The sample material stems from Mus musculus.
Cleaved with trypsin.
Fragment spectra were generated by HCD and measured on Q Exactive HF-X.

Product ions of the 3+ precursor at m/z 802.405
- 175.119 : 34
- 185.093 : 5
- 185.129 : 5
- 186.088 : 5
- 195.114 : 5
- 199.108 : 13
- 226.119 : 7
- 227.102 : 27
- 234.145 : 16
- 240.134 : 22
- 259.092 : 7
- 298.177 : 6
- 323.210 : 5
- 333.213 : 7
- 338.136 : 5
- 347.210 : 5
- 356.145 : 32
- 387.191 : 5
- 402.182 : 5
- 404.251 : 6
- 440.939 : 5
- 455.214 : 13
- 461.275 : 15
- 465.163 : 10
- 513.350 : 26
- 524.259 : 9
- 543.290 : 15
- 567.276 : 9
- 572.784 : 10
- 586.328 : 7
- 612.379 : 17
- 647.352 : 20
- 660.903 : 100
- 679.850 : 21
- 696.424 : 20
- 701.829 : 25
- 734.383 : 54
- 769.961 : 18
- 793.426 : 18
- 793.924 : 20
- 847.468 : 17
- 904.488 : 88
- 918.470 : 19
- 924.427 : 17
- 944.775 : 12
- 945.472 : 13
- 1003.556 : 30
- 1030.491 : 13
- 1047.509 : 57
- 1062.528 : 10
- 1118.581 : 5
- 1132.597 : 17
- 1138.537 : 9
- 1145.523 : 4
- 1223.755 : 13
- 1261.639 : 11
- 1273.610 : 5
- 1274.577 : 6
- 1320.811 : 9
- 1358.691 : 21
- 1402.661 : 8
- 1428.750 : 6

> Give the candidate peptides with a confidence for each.
KAFKEEGQEPEEVGISWGAVSK - 99%

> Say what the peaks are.
y9 904.49; b9 1047.51; y7 734.38; int(EPE) 356.15; y10 1003.56; int(EP) 227.10; b12 2+ 701.83; y13 1358.69; y13 2+ 679.85; y6 647.35; b8 918.47; y8 847.47; y11 1132.60; y2 234.15; y5 461.28; int(PEEV) 455.21; int(EP-CO) 199.11; b9-NH3 1030.49; y12 1261.64; b10 2+ 572.78; b9 2+ 524.26; b12 1402.66; y3 333.21; b5-H2O 586.33; int(EE) 259.09; y4 404.25; int(EPE-H2O) 338.14; b3 347.21; b7-NH3 2+ 387.19; b11 1273.61; int(GQ) 186.09